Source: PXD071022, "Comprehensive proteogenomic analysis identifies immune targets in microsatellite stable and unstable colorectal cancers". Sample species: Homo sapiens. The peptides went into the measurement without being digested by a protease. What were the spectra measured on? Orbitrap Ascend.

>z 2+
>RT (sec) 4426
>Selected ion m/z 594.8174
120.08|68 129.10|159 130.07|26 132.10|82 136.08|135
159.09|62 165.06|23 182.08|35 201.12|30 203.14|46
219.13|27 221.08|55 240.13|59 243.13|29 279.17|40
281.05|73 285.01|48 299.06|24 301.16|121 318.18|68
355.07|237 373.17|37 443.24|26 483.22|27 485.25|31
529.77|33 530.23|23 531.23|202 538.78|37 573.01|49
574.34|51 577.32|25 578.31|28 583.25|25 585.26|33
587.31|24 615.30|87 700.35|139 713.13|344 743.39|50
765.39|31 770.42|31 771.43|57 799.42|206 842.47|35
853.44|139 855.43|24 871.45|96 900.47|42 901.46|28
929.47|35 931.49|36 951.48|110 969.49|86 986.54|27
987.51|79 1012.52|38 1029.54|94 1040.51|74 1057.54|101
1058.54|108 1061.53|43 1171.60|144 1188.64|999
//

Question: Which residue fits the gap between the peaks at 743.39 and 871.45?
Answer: Here the gap is 128.06, a match for glutamine (Q) with its residue mass of 128.06.

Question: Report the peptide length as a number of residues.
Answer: It has 9 residues.

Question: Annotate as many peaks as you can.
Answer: 132.10 -> y1+ | 318.18 -> y2+ | 574.34 -> y4+ | 931.49 -> y7+ | 373.17 -> b3+ | 615.30 -> b5+ | 743.39 -> b6+ | 871.45 -> b7+ | 1057.54 -> b8+ | 240.13 -> b2-H2O+ | 853.44 -> b7-H2O+ | 1040.51 -> b8-NH3+ | 587.31 -> a5+ | 1029.54 -> a8+ | 443.24 -> int. KQW | 159.09 -> imm W | 1058.54 -> b8+ isotope

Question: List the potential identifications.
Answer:
- KEDEIKQWL [99%]

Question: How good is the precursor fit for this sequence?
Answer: The deviation from the calculated m/z of 594.8166 is +1.4 ppm.

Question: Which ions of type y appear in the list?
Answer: y1, y2, y4 and y7.

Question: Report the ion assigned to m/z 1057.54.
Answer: The ion b8+ gives the peak at m/z 1057.54; it corresponds to the first 8 residues (KEDEIKQW), charge 1+.

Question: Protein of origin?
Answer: Chromodomain-helicase-DNA-binding protein 2 (CHD2, O14647), residues 344 to 352.